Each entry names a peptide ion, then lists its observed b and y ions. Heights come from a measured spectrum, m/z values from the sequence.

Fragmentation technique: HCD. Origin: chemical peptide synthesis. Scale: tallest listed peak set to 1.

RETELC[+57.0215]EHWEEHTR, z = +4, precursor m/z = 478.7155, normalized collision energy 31
516.241:1.000 [b4+]
642.265:0.612 [y9++]
497.728:0.426 [y7++]
629.325:0.348 [b5+]
857.390:0.348 [y6+]
387.199:0.304 [b3+]
276.167:0.283 [y2+]
671.311:0.229 [y5+]
698.807:0.217 [y10++]
413.226:0.211 [y3+]
542.268:0.162 [y4+]
685.793:0.155 [b10++]
207.116:0.144 [y3++]
562.249:0.123 [y8++]
528.232:0.115 [b8++]
429.199:0.111 [y6++]
175.119:0.110 [y1+]
332.155:0.099 [y7+++]
918.399:0.099 [b7+]
286.151:0.095 [b2+]
750.315:0.078 [b11++]
621.272:0.076 [b9++]
428.512:0.075 [y9+++]
789.356:0.075 [b6+]
271.638:0.066 [y4++]
994.449:0.057 [y7+]
466.207:0.054 [y10+++]
763.328:0.015 [y11++]
546.232:0.012 [b12+++]
315.166:0.012 [b5++]

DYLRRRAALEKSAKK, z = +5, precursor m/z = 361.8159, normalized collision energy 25
458.265:1.000 [b11+++]
415.567:0.425 [b10+++]
217.142:0.329 [y4++]
433.277:0.240 [y4+]
147.113:0.145 [y1+]
346.245:0.144 [y3+]
419.930:0.115 [y11+++]
372.553:0.105 [b9+++]
622.847:0.102 [b10++]
275.208:0.096 [y2+]
487.276:0.066 [b12+++]
281.190:0.048 [y5++]
510.955:0.042 [b13+++]
173.626:0.029 [y3++]

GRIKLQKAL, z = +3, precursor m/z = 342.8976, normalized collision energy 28
412.777:1.000 [b7++]
455.309:0.902 [b4+]
214.130:0.648 [b2+]
696.452:0.575 [b6+]
132.102:0.526 [y1+]
448.295:0.416 [b8++]
327.214:0.334 [b3+]
284.700:0.331 [b5++]
568.393:0.214 [b5+]
331.234:0.209 [y3+]
459.293:0.153 [y4+]
203.139:0.120 [y2+]
572.377:0.078 [y5+]
348.729:0.061 [b6++]
228.158:0.058 [b4++]
286.692:0.035 [y5++]
700.472:0.032 [y6+]

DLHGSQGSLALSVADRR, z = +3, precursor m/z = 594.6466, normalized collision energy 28
708.881:1.000 [y14++]
166.114:0.268 [y2++]
366.177:0.215 [b3+]
680.371:0.169 [y13++]
777.411:0.158 [y15++]
572.825:0.062 [y11++]
636.855:0.060 [y12++]
331.220:0.046 [y2+]
1451.713:0.040 [b15+]
423.199:0.034 [b4+]
175.119:0.023 [y1+]
510.231:0.018 [b5+]
966.464:0.017 [b10+]
703.385:0.015 [y6+]
352.196:0.011 [y6++]
638.289:0.009 [b6+]
517.284:0.009 [y4+]
444.257:0.008 [y8++]
229.118:0.008 [b2+]
895.427:0.008 [b9+]
408.738:0.007 [y7++]
483.736:0.007 [b10++]
1079.548:0.004 [b11+]
544.315:0.004 [y10++]
500.799:0.004 [y9++]
804.410:0.004 [b16++]
446.247:0.004 [y3+]
448.217:0.004 [b9++]
782.343:0.004 [b8+]
616.353:0.003 [y5+]
816.469:0.003 [y7+]
259.146:0.003 [y4++]
887.506:0.003 [y8+]
308.680:0.002 [y5++]

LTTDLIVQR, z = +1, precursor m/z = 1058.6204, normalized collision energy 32
628.414:1.000 [y5+]
544.298:0.347 [b5+]
175.119:0.327 [y1+]
431.214:0.317 [b4+]
657.382:0.109 [b6+]
402.246:0.097 [y3+]
303.178:0.085 [y2+]
743.441:0.074 [y6+]
215.139:0.047 [b2+]
756.450:0.046 [b7+]
515.330:0.044 [y4+]

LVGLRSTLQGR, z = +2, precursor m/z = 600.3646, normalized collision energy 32
661.363:1.000 [y6+]
213.160:0.938 [b2+]
175.119:0.804 [y1+]
270.181:0.553 [b3+]
1025.610:0.428 [b10+]
968.589:0.425 [b9+]
840.530:0.355 [b8+]
574.331:0.328 [y5+]
494.288:0.297 [y9++]
539.366:0.273 [b5+]
383.265:0.247 [b4+]
543.823:0.224 [y10++]
232.140:0.222 [y2+]
473.283:0.194 [y4+]
727.446:0.193 [b7+]
360.199:0.183 [y3+]
409.236:0.089 [y7++]
626.398:0.068 [b6+]
465.778:0.062 [y8++]
987.569:0.050 [y9+]
484.798:0.039 [b9++]

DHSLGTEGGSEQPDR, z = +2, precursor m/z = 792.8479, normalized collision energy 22
253.093:1.000 [b2+]
1132.487:0.608 [y11+]
1332.603:0.578 [y13+]
735.334:0.528 [y14++]
387.199:0.450 [y3+]
845.375:0.445 [y8+]
340.125:0.358 [b3+]
453.209:0.346 [b4+]
740.321:0.344 [b7+]
1198.497:0.286 [b12+]
1245.571:0.256 [y12+]
515.257:0.208 [y4+]
1075.465:0.200 [y10+]
510.231:0.172 [b5+]
974.417:0.161 [y9+]
1070.438:0.155 [b11+]
175.119:0.148 [y1+]
611.278:0.128 [b6+]
788.353:0.115 [y7+]
1410.577:0.113 [b14+]
666.805:0.078 [y13++]
797.342:0.053 [b8+]
731.332:0.052 [y6+]
644.300:0.027 [y5+]

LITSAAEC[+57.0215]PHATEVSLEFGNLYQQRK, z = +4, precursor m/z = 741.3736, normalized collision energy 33
1006.543:1.000 [y8+]
227.175:0.844 [b2+]
722.394:0.827 [y5+]
741.889:0.685 [y12++]
1153.611:0.667 [y9+]
1059.042:0.449 [y18++]
577.309:0.420 [y9++]
559.331:0.415 [y4+]
949.521:0.368 [y7+]
1282.654:0.361 [y10+]
147.113:0.335 [y1+]
835.478:0.297 [y6+]
1010.516:0.266 [y17++]
503.775:0.255 [y8++]
698.373:0.183 [y11++]
941.987:0.173 [y16++]
826.401:0.165 [y21+++]
303.214:0.157 [y2+]
431.272:0.155 [y3+]
641.831:0.148 [y10++]
328.223:0.133 [b3+]
475.264:0.131 [y7++]
791.423:0.111 [y13++]
906.468:0.107 [y15++]
706.364:0.106 [y18+++]
912.773:0.103 [y24+++]
759.708:0.090 [y19+++]
418.243:0.088 [y6++]
1395.738:0.080 [y11+]
361.701:0.069 [y5++]
216.140:0.039 [y3++]

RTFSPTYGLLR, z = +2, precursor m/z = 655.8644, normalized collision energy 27
175.119:1.000 [y1+]
1136.610:0.654 [b10+]
1154.620:0.534 [y10+]
1023.526:0.342 [b9+]
910.442:0.336 [b8+]
819.472:0.237 [y7+]
1053.573:0.210 [y9+]
492.257:0.146 [b4+]
690.357:0.124 [b6+]
512.267:0.116 [b9++]
906.504:0.110 [y8+]
455.725:0.102 [b8++]
288.203:0.086 [y2+]

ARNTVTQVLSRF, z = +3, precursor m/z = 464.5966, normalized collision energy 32
522.303:1.000 [y4+]
621.372:0.659 [y5+]
166.086:0.586 [y1+]
443.236:0.574 [b4+]
542.305:0.398 [b5+]
771.411:0.376 [b7+]
409.219:0.362 [y3+]
749.430:0.215 [y6+]
850.478:0.190 [y7+]
322.180:0.159 [b6++]
322.187:0.159 [y2+]
643.352:0.112 [b6+]
261.655:0.086 [y4++]
342.188:0.064 [b3+]
870.479:0.060 [b8+]